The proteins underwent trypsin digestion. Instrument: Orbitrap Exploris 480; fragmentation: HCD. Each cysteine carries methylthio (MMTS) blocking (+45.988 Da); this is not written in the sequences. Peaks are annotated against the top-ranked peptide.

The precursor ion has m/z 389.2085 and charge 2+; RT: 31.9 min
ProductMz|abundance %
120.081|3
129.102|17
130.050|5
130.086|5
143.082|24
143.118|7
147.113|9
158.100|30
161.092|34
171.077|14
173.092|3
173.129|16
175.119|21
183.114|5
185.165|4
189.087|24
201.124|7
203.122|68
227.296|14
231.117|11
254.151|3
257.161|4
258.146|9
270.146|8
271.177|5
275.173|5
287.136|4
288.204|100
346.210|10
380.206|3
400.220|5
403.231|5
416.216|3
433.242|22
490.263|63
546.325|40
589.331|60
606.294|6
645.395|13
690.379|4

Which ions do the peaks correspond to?
- 175.119: y_1 +R
- 288.204: y_2 +L
- 403.231: y_3 +D
- 490.263: y_4 +S
- 589.331: y_5 +V
- 690.379: y_6 +T
- 189.087: b_2 +ST
- 271.177: y_2-NH3
- 171.077: b_2-H2O
- 270.146: b_3-H2O
- 161.092: a_2
- 380.206: precursor-H2O 2+
- 173.129: internal-TV-CO
- 183.114: internal-TV-H2O
- 201.124: internal-TV

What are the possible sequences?
1) STVSDLR [99%]

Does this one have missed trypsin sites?
It has none.